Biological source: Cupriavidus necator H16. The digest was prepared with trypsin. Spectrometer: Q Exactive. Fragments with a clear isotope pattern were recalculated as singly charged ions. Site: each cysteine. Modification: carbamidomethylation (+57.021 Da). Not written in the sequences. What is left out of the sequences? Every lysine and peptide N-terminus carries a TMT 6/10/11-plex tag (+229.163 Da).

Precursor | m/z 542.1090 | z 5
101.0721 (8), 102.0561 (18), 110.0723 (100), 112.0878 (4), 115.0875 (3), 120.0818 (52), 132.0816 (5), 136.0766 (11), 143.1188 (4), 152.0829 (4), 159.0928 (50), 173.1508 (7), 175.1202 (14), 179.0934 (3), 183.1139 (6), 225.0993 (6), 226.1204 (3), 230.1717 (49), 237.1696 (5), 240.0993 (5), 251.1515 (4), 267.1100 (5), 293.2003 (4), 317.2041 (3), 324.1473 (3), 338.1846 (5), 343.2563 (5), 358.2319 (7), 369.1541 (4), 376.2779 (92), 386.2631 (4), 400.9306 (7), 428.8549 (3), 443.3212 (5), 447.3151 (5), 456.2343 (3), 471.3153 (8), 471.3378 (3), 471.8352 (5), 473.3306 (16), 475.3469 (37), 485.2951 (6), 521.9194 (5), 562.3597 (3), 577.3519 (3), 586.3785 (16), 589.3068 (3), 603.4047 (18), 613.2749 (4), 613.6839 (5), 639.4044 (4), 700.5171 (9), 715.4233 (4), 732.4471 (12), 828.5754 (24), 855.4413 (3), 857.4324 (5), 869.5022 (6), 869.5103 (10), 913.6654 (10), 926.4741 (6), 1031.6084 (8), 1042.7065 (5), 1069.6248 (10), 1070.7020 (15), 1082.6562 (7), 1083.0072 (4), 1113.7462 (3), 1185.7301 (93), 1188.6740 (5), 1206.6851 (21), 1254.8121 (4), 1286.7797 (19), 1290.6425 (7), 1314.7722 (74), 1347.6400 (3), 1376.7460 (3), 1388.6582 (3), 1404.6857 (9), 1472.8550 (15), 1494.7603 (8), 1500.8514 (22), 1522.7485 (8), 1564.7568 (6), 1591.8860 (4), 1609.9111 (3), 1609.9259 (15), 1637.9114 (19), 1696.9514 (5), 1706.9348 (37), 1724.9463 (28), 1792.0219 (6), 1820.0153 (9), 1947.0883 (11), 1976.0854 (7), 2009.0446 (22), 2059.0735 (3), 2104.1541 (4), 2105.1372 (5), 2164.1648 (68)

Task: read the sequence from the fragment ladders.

The precursor at m/z 542.1090 with charge 5+ has a neutral mass of 2705.509 Da.

Series: y; read from: C-terminus; start: water plus a proton (19.018):
y1 376.2779: +357.2601 = K(+229.16)
y2 475.3469: +99.0690 = V
y3 603.4047: +128.0578 = Q
y4 732.4471: +129.0424 = E
y5 869.5022: +137.0551 = H
y7 1069.6248: +200.1226 = a gap consistent with L/I + S, or T + V
y8 1206.6851: +137.0603 = H
Intact peptide (MH+) less the final y ion: 1499.83 = an unassigned stretch

The b series is read from the N-terminus and starts from a proton (1.007):
b1 343.2563: +342.2490 = L/I with the terminal +229.16
b2 700.5171: +357.2608 = K(+229.16)
b3 828.5754: +128.0583 = Q
b5 1070.7020: +242.1266 = a gap consistent with E + L/I
b6 1185.7301: +115.0281 = D
b7 1314.7722: +129.0421 = E
b8 1500.8514: +186.0792 = W
b9 1637.9114: +137.0600 = H
b10 1724.9463: +87.0349 = S

From b 1724.9463, y 869.5022 and the neutral mass: 113.07 = L/I

What the steps support is LKQ[242.1266 Da]DEWHSLHEQVK; they leave the rest open. Each L may be isoleucine.

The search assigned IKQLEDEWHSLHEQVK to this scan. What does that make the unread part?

LE accounts for the 242.1266 gap (calc. 242.127).
Its calculated mass is 2705.511 Da, and the precursor gives 2705.509.

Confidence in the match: near certain
Peak identities:
ion	m/z
imm(H)	110.0723
b6	1185.7301
y1	376.2779
b7	1314.7722
imm(W)	159.0928
intact tag	230.1717
b10-18	1706.9348
y2	475.3469
b10	1724.9463
b3	828.5754
b8	1500.8514
y8	1206.6851
b9	1637.9114
a7	1286.7797
y3	603.4047
imm(E)	102.0561
y3-17	586.3785
b5	1070.7020
a8	1472.8550
y4	732.4471
y7	1069.6248
b2	700.5171
b11-18	1820.0153
imm(Q)	101.0721
int. HS	225.0993
y5	869.5022
b1	343.2563
a5	1042.7065
int. HE	267.1100
int. HSL	338.1846
a10	1696.9514
y8-18	1188.6740
int. LH	251.1515
y4-17	715.4233
b4^2+	471.3378
int. WH	324.1473
a9	1609.9111